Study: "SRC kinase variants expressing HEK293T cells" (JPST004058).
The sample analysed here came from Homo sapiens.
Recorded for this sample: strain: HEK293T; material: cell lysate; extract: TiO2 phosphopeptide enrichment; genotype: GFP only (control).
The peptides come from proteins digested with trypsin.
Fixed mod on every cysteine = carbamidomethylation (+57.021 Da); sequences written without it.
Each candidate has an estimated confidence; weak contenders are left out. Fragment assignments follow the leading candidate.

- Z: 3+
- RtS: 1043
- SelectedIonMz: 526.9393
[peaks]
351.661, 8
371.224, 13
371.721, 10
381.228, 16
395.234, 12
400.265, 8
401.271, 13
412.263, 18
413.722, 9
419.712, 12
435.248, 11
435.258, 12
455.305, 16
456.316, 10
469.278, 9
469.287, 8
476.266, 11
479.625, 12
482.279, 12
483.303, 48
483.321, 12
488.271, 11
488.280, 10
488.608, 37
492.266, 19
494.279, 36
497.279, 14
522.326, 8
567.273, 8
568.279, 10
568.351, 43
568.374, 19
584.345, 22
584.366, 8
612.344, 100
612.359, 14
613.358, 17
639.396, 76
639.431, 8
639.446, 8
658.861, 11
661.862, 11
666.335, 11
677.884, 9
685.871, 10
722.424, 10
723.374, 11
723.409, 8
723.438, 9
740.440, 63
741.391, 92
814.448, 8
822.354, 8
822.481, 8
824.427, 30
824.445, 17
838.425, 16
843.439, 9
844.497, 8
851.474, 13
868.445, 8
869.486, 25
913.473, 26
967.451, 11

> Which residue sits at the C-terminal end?
The residue is lysine (K).

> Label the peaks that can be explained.
400.265 [y3], 567.273 [y4], 666.335 [y5], 838.425 [y7], 419.712 [y7^2], 967.451 [y8], 412.263 [b4], 483.303 [b5], 612.344 [b6], 741.391 [b7], 913.473 [b9], 469.287 [y4-H3PO4], 568.351 [y5-H3PO4], 639.396 [y6-H3PO4], 740.440 [y7-H3PO4], 869.486 [y8-H3PO4], 435.248 [y8-H3PO4^2], 395.234 [b4-NH3], 723.374 [b7-H2O], 824.427 [b8-H2O], 455.305 [a5], 494.279 [precursor-H3PO4^3]

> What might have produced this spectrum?
RLAAAEETAVS[Phospho]PRK
Conf.: near certain, 99%
Runners-up: n/a

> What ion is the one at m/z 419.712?
That peak, m/z 419.712, is y7^2: the last 7 residues (TAVSPRK), charge 2+.

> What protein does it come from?
Protein PAXX (PAXX, Q9BUH6), residues 138 to 151.